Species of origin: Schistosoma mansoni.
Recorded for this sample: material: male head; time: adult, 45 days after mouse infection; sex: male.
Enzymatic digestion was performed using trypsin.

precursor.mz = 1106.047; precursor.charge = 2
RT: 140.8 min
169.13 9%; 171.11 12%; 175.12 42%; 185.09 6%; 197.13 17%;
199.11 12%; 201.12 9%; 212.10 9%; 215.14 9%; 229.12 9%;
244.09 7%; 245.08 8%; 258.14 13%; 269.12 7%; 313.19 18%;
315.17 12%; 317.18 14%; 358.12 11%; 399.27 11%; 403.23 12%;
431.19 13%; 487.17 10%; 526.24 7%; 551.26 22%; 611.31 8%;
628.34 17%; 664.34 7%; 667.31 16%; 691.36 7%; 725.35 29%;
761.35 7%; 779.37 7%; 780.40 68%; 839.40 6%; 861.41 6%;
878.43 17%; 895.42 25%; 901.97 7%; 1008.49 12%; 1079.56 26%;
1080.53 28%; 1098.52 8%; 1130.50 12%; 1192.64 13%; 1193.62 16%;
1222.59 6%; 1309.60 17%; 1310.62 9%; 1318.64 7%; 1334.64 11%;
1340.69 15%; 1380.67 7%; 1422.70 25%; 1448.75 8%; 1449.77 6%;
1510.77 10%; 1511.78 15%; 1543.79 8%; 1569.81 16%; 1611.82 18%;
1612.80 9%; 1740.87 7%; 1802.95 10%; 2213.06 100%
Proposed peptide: TPNGTETGNFLALDLGGTNYR (highly likely)
Modified residues: none; Calculated mass: 2210.0604 Da; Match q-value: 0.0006; Source protein: Hexokinase (Q26609); Location: 61-81; Measured neutral mass: 2210.079 Da
Marked peaks: 171.11 a2; 175.12 y1; 199.11 b2; 269.12 internal PNG; 667.31 y6; 780.40 y7; 895.42 y8; 1008.49 y9; 1079.56 y10; 1192.64 y11; 1510.77 y14; 1511.78 y14+i; 1611.82 y15; 1740.87 y16